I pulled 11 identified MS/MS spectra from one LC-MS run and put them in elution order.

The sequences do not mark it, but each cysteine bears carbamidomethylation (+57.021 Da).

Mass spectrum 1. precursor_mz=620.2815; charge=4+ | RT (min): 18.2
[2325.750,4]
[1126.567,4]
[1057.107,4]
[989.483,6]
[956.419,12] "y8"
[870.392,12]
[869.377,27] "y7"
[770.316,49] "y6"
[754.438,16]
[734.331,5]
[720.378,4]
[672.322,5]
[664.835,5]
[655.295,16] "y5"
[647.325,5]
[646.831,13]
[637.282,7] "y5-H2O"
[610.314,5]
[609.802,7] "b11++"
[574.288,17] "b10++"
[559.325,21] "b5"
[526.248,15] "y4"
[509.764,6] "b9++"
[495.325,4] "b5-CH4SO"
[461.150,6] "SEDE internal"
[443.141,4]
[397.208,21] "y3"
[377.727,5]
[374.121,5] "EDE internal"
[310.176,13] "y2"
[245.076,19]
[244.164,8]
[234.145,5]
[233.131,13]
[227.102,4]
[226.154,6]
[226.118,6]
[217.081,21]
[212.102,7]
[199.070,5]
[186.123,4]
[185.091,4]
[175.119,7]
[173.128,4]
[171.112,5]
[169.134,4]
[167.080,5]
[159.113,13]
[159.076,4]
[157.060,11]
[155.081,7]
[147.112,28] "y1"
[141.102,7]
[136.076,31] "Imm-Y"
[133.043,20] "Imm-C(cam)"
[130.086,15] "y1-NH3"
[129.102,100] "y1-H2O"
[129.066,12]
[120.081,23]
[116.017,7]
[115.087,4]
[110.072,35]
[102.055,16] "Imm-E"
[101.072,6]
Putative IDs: {"KLM[Oxidation]GIKSEDEAGCSSVDEESYK": 0.99}

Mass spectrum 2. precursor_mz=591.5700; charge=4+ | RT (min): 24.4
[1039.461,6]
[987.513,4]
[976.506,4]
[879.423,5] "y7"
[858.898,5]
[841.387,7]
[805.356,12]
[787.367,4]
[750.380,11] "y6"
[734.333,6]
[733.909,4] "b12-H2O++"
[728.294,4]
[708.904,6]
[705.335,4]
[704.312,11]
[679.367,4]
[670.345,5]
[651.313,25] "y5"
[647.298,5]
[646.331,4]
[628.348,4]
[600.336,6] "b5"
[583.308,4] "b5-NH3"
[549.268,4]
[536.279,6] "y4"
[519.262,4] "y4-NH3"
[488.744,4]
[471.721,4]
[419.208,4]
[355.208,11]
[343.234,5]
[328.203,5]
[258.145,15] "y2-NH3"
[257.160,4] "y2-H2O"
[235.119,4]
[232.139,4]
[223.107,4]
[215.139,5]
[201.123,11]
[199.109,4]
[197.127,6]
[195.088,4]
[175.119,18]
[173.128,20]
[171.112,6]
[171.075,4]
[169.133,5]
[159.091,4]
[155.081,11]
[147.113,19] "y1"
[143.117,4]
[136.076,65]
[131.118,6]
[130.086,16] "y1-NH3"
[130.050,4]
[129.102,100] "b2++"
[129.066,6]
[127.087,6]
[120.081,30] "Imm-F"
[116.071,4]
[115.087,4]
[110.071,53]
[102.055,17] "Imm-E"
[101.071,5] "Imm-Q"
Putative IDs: {"KKVEDKKKELEEEVN[Deamidated]NFQK": 0.85}

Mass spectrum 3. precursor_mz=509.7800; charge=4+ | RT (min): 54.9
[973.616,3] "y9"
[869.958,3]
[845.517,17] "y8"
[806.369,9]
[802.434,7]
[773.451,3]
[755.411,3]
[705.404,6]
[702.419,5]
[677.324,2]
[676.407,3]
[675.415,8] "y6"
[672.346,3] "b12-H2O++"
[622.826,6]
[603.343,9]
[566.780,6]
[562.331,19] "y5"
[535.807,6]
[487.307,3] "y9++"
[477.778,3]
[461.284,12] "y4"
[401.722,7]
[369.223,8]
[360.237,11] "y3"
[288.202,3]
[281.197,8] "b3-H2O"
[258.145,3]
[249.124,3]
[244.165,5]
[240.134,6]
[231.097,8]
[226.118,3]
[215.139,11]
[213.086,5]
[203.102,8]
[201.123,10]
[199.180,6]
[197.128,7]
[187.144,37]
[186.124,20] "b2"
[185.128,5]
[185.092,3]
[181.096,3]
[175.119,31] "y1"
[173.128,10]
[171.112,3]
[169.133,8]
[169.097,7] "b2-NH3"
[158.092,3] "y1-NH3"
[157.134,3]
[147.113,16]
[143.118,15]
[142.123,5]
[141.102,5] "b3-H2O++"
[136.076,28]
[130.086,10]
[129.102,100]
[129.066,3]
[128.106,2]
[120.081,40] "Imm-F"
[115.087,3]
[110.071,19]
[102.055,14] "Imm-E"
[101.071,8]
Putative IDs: {"GKITEEEFEKGLLTTGKR": 0.90}

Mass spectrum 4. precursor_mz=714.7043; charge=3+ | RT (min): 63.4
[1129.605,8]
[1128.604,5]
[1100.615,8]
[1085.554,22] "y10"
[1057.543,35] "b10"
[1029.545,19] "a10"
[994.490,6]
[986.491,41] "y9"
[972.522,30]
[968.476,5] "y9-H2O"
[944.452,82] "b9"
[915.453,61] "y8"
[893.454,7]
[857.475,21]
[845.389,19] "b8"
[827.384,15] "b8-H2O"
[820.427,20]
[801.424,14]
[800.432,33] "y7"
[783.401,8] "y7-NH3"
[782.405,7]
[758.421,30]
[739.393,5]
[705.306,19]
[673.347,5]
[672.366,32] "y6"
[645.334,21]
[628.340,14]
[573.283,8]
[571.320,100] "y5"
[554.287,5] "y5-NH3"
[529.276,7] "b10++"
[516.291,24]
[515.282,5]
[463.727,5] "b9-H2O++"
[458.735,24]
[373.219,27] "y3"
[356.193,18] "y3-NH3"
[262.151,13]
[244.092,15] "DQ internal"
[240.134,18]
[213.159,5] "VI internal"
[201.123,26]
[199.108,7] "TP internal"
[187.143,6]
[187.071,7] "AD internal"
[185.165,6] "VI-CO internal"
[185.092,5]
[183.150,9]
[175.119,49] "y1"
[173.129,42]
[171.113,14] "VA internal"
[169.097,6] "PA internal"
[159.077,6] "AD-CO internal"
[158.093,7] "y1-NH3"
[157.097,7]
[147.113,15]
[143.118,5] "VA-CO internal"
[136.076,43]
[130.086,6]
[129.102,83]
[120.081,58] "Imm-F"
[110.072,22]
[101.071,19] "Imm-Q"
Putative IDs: {"FGPARNDSVIVADQTPTPTR": 0.99}

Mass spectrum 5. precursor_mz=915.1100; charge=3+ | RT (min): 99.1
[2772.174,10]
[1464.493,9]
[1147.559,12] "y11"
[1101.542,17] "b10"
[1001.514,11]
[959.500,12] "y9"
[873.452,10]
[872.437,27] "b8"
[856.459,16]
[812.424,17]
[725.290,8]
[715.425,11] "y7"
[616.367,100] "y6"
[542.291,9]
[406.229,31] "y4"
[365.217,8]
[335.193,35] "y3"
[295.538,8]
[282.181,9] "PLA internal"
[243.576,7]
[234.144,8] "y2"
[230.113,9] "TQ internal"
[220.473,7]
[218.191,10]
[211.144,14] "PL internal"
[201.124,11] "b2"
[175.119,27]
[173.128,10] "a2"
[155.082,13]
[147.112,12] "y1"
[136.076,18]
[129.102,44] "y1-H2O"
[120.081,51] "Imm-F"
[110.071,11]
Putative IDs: {"SLSRPTTETQFSNM[Oxidation]GMEDVPLATSK": 0.85}

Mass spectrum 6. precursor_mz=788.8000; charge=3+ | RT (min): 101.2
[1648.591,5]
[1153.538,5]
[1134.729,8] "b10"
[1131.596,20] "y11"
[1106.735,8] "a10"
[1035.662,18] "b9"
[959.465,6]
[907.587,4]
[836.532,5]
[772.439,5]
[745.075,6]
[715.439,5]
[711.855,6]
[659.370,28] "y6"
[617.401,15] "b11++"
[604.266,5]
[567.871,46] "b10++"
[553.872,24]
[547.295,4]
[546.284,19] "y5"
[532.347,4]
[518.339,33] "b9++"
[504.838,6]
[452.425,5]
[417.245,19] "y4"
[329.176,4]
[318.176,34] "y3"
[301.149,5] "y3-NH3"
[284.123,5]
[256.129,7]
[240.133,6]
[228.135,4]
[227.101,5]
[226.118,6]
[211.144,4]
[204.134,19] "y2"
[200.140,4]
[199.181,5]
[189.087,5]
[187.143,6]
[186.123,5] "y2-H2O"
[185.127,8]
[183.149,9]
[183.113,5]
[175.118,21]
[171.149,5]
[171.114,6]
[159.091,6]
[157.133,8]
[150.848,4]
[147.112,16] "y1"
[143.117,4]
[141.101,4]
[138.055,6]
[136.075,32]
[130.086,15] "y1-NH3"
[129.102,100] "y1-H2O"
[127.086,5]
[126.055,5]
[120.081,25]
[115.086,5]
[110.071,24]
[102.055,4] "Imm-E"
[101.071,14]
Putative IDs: {"KIKDRLPLAVVGSNTIIEVNGK": 0.90}

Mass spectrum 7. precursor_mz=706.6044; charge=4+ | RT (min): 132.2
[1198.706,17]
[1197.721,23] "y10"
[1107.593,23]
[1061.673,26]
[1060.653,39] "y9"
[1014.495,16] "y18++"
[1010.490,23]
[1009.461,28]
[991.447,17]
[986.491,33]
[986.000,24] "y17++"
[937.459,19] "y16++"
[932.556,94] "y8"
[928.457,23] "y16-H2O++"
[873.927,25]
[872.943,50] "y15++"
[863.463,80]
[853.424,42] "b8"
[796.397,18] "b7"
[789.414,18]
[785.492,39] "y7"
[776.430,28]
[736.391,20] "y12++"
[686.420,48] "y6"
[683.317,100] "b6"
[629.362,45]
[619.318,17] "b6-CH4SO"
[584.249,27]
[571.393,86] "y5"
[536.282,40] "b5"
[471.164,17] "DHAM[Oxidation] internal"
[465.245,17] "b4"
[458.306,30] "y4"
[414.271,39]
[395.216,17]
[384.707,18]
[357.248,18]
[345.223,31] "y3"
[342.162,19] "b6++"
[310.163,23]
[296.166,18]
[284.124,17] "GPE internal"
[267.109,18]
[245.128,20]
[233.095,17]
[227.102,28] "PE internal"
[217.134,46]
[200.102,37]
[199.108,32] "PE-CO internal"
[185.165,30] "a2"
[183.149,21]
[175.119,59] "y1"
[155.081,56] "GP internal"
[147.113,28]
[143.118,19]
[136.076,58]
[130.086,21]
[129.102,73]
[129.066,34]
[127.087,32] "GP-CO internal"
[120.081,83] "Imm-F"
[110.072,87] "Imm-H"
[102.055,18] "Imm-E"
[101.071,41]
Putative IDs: {"VLDHAM[Oxidation]IGPEGTDNCHKFVDILGLR": 0.99}

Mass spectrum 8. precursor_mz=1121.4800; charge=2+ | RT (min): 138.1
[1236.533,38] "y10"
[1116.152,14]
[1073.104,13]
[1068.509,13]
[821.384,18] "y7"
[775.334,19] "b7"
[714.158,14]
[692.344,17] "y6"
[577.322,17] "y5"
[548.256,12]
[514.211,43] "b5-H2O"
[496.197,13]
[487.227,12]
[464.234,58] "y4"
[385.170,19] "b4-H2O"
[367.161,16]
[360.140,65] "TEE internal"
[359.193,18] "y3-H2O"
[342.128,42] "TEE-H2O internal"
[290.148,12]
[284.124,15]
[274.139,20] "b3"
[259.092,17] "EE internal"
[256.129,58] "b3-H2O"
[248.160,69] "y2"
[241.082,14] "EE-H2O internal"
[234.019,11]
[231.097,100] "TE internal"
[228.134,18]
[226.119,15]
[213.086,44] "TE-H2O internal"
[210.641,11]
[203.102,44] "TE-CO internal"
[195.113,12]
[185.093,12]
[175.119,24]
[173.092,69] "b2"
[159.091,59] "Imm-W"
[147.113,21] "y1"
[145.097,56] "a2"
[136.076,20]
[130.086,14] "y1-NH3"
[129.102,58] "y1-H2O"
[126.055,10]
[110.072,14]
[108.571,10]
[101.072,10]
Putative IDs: {"TATEEWGTEDWNEDLSETK via the M+1 peak": 0.90}

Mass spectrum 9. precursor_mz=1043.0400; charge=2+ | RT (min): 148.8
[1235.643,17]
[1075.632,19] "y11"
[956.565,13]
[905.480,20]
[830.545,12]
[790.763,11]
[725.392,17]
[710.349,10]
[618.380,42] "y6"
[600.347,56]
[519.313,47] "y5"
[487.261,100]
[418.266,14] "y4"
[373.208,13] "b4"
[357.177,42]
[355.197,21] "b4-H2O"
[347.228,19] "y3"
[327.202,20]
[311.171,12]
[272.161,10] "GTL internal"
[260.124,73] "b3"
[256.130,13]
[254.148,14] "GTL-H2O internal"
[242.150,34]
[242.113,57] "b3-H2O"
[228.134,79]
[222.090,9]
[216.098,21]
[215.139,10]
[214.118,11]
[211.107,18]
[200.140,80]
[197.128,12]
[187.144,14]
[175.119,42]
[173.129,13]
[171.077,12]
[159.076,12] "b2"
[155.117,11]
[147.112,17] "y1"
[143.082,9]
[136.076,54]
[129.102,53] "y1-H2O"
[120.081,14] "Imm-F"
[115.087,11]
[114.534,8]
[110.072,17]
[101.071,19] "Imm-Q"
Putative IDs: {"TGTLQSNFCASSLVVTATVK via the M+1 peak": 0.90}

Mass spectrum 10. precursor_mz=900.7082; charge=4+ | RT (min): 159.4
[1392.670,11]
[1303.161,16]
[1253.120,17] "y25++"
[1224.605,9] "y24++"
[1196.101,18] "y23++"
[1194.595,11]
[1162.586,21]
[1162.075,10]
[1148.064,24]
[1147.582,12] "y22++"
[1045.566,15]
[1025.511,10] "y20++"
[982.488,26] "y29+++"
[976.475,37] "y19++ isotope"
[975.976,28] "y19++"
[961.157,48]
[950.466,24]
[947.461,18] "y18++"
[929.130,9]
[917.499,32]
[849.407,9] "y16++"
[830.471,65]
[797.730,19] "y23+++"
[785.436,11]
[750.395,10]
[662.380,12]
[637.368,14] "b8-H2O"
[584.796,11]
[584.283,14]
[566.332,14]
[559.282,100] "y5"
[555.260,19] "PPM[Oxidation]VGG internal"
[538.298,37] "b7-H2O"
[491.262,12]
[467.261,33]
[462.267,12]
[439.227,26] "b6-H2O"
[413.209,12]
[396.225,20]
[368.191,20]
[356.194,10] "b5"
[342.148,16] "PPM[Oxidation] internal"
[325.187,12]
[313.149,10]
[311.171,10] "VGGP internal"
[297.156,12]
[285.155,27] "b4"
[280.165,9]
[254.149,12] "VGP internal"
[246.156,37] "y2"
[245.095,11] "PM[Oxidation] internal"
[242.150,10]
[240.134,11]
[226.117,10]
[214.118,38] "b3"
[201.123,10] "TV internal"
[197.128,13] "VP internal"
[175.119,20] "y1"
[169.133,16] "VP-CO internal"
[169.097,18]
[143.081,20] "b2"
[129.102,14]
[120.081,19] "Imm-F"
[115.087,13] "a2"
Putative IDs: {"AAAAATVVPPM[Oxidation]VGGPPFVGPVGFGPGDRSHLDSPEAR": 0.90}

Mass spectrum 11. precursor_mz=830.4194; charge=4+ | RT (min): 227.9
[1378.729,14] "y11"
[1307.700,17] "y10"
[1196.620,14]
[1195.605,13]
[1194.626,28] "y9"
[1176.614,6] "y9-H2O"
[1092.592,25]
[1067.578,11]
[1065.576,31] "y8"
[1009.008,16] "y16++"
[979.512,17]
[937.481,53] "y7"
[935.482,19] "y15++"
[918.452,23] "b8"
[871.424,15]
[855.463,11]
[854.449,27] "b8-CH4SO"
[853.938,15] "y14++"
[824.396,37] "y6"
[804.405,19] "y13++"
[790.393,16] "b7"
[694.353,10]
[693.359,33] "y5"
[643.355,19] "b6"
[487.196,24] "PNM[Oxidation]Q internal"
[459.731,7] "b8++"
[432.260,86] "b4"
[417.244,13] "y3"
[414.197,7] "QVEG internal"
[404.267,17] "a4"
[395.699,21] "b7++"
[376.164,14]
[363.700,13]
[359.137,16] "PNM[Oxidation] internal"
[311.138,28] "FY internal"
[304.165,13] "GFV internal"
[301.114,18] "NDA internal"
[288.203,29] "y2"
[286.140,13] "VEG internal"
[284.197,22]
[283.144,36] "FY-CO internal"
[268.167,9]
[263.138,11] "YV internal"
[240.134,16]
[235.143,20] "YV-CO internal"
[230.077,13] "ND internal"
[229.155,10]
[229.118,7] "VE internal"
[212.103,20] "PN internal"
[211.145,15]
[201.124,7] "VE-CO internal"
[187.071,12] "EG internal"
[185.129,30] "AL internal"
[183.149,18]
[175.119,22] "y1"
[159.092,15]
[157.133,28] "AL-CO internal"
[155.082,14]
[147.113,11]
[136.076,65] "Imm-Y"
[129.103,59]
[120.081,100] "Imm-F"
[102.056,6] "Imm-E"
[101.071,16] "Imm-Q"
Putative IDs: {"KGFVPNM[Oxidation]QVEGVFYVNDALEKLMFEELR": 0.99}

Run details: Sample species: Homo sapiens. The sample: material: primary fibroblasts; treatment: untreated control; extract: nuclear protein fraction; method: LC-MS/MS Q Exactive, data-dependent, label-free. The digesting enzyme was trypsin. Precursor fragmentation: HCD.